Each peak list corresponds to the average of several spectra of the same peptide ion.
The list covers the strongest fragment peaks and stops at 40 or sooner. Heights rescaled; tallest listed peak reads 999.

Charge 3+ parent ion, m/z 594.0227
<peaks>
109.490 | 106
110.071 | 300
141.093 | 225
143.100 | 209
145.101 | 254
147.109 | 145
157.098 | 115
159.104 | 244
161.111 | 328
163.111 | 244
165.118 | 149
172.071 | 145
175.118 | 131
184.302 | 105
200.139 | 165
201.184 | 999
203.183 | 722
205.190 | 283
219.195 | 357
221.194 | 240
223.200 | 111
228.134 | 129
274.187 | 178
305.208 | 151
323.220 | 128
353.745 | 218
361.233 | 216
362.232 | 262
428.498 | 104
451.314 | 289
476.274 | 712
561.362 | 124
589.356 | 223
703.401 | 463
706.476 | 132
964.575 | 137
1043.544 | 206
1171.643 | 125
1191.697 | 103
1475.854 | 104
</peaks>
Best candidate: (itraq8)-GNINIEEVRK(itraq8) (high)
Mods: an iTRAQ 8-plex tag on the N-terminus and an iTRAQ 8-plex tag on K10
Monoisotopic mass: 1779.0464 Da
Bond coverage: 7 of 9
Protein's organism: Arabidopsis thaliana
Matched peaks:
<peaks>
109.490 | 106 [unassigned]
110.071 | 300 [unassigned]
141.093 | 225 [unassigned]
143.100 | 209 [unassigned]
145.101 | 254 [unassigned]
147.109 | 145 [unassigned]
157.098 | 115 [unassigned]
159.104 | 244 [unassigned]
161.111 | 328 [unassigned]
163.111 | 244 [unassigned]
165.118 | 149 [unassigned]
172.071 | 145 [unassigned]
175.118 | 131 [unassigned]
184.302 | 105 [unassigned]
200.139 | 165 [unassigned]
201.184 | 999 [unassigned]
203.183 | 722 [unassigned]
205.190 | 283 [unassigned]
219.195 | 357 [unassigned]
221.194 | 240 [unassigned]
223.200 | 111 [unassigned]
228.134 | 129 [unassigned]
274.187 | 178 [unassigned]
305.208 | 151 [tag ion]
323.220 | 128 [unassigned]
353.745 | 218 [y3^2]
361.233 | 216 [unassigned]
362.232 | 262 [b1]
428.498 | 104 [unassigned]
451.314 | 289 [y1]
476.274 | 712 [b2]
561.362 | 124 [a3]
589.356 | 223 [b3]
703.401 | 463 [b4]
706.476 | 132 [y3]
964.575 | 137 [y5]
1043.544 | 206 [unassigned]
1171.643 | 125 [unassigned]
1191.697 | 103 [y7]
1475.854 | 104 [unassigned]
</peaks>

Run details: Source organism: Arabidopsis thaliana. MS2 fragmentation method: HCD.